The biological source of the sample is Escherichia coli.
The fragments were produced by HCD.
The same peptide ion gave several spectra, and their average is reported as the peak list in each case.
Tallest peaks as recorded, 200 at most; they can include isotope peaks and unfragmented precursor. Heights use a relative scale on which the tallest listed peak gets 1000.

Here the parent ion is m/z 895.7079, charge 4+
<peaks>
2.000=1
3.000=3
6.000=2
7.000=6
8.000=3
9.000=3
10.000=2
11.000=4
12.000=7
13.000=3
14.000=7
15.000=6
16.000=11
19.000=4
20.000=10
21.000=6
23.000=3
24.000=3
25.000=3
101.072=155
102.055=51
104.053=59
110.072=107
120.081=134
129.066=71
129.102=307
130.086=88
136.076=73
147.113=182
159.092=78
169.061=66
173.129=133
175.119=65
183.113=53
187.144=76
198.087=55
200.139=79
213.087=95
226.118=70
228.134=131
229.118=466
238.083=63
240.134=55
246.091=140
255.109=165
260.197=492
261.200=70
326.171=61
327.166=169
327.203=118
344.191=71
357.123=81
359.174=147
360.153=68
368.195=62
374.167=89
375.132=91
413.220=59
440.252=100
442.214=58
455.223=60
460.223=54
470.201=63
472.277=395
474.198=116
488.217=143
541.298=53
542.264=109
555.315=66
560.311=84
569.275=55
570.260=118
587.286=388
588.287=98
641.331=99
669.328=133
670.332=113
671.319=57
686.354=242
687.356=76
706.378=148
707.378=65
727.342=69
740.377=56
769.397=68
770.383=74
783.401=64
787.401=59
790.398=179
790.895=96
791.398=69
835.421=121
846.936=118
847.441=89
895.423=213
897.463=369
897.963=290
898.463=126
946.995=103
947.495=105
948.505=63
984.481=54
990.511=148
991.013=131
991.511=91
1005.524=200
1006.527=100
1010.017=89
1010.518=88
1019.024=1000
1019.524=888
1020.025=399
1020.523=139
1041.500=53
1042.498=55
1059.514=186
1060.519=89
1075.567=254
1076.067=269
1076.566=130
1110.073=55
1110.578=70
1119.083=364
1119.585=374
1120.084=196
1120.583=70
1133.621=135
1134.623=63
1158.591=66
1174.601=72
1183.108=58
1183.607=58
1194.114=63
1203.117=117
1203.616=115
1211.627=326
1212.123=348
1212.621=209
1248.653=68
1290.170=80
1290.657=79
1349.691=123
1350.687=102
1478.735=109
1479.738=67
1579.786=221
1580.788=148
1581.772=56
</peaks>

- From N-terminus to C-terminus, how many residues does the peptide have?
  Length: 34 residues.

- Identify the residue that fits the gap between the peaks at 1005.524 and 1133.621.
  That is a gap of 128.097, so it matches lysine (K) (residue mass 128.095).

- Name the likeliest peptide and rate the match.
    VEMNLVTSQGVGQSIGSVTITETDKGLEFSPDLK [almost certain, 99%]

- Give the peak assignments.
  147.113 y1 +K, 260.197 y2 +L, 472.277 y4 +PD, 706.378 y6 +FS, 835.421 y7 +E, 1005.524 y9 +GL, 1133.621 y10 +K, 1248.653 y11 +D, 1349.691 y12 +T, 1478.735 y13 +E, 1579.786 y14 +T, 790.398 y14²⁺, 846.936 y15²⁺ +I, 897.463 y16²⁺ +T, 946.995 y17²⁺ +V, 990.511 y18²⁺ +S, 1019.024 y19²⁺ +G, 1075.567 y20²⁺ +I, 1119.083 y21²⁺ +S, 1183.108 y22²⁺ +Q, 1211.627 y23²⁺ +G, 229.118 b2 +VE, 474.198 b4 +MN, 587.286 b5 +L, 686.354 b6 +V, 787.401 b7 +T, 1059.514 b10 +SQG, 1158.591 b11 +V, 129.102 y1-H2O, 130.086 y1-NH3, 541.298 y5-H2O, 1010.017 y19-H2O²⁺, 1110.073 y21-H2O²⁺, 1174.601 y22-NH3²⁺, 1203.117 y23-NH3²⁺, 569.275 b5-H2O, 570.260 b5-NH3, 669.328 b6-NH3, 769.397 b7-H2O, 770.383 b7-NH3, 984.481 b9-H2O, 1041.500 b10-H2O, 200.139 int. NL-CO, 213.087 int. PD, 228.134 int. NL, 246.091 int. MN, 326.171 int. PDL, 327.203 int. NLV, 357.123 int. EMN-H2O, 359.174 int. MNL, 374.167 int. TSQG, 375.132 int. EMN, 488.217 int. EMNL, 101.072 imm. Q, 102.055 imm. E, 104.053 imm. M, 120.081 imm. F, 261.200 y2 iso1, 588.287 b5 iso1, 670.332 b6-NH3 iso1, 687.356 b6 iso1, 707.378 y6 iso1, 790.895 y14²⁺ iso1, 791.398 y14²⁺ iso2, 847.441 y15²⁺ iso1, 897.963 y16²⁺ iso1, 898.463 y16²⁺ iso2, 947.495 y17²⁺ iso1, 991.013 y18²⁺ iso1, 991.511 y18²⁺ iso2, 1006.527 y9 iso1, 1010.518 y19-H2O²⁺ iso1, 1019.524 y19²⁺ iso1, 1020.025 y19²⁺ iso2, 1020.523 y19²⁺ iso3, 1042.498 b10-H2O iso1, 1060.519 b10 iso1, 1076.067 y20²⁺ iso1, 1076.566 y20²⁺ iso2, 1110.578 y21-H2O²⁺ iso1, 1119.585 y21²⁺ iso1, 1120.084 y21²⁺ iso2, 1120.583 y21²⁺ iso3, 1134.623 y10 iso1, 1183.607 y22²⁺ iso1, 1203.616 y23-NH3²⁺ iso1, 1212.123 y23²⁺ iso1, 1212.621 y23²⁺ iso2, 1350.687 y12 iso1, 1479.738 y13 iso1, 1580.788 y14 iso1, 1581.772 y14 iso2

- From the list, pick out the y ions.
  y1, y2, y4, y6, y7, y9, y10, y11, y12, y13, y14, y15, y16, y17, y18, y19, y20, y21, y22 and y23.

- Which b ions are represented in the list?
  b2, b4, b5, b6, b7, b10 and b11.

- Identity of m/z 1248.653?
  The annotation at m/z 1248.653 is y11, which stands for the last 11 residues (DKGLEFSPDLK), charge 1+.

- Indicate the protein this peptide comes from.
  Superoxide dismutase [Cu-Zn] (sodC, P0AGD1), residues 24 to 57.